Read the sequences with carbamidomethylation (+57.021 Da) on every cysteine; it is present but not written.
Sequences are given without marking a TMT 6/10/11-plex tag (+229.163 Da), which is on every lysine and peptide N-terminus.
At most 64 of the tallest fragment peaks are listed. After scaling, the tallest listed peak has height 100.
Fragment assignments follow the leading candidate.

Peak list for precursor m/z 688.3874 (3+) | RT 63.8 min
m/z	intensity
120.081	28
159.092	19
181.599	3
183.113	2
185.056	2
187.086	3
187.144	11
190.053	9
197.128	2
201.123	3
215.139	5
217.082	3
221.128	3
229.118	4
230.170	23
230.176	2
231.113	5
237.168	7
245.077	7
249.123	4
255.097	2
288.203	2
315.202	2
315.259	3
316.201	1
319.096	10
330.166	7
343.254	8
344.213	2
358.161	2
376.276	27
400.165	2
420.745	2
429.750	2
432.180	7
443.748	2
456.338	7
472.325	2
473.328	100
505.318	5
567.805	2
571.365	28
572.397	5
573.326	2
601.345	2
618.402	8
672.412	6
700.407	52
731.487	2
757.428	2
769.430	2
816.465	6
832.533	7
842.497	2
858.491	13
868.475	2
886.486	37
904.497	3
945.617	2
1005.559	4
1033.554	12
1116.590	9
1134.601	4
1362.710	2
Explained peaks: 376.276: y1 +K; 473.328: y2 +P; 237.168: y2++; 572.397: y3 +V; 816.465: y5 +DE; 343.254: b1 +L; 456.338: b2 +L; 571.365: b3 +D; 700.407: b4 +E; 886.486: b5 +W; 1033.554: b6 +F; 1134.601: b7 +T; 1362.710: b9 +LD; 868.475: b5-H2O; 1116.590: b7-H2O; 315.259: a1; 672.412: a4; 858.491: a5; 1005.559: a6; 187.144: int TL-CO; 197.128: int VP; 201.123: int LD-CO; 215.139: int TL; 217.082: int DE-CO; 221.128: int FT-CO; 229.118: int LD; 231.113: int FT-H2O; 245.077: int DE; 249.123: int FT; 330.166: int TLD; 358.161: int LDE; 120.081: F immonium; 159.092: W immonium; 230.170: intact tag
Proposed peptide: LLDEWFTLDEVPK
Match confidence: 99%
Mods: only the fixed ones
Molecular formula: C92[13C]8H153N17[15N]2O27
Calculated monoisotopic mass: 2062.1392 Da
Explained intensity: 83%
Cleavages seen: 12 of 12
Neutral mass: 2062.140 Da
Order not fixed by the main ion series: none

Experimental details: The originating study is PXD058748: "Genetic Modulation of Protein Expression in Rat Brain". The material is from Rattus norvegicus. Experimental condition: material: whole brain. The peptides come from proteins digested with trypsin. The fragmentation method was HCD, and the measurements were made on Orbitrap Fusion.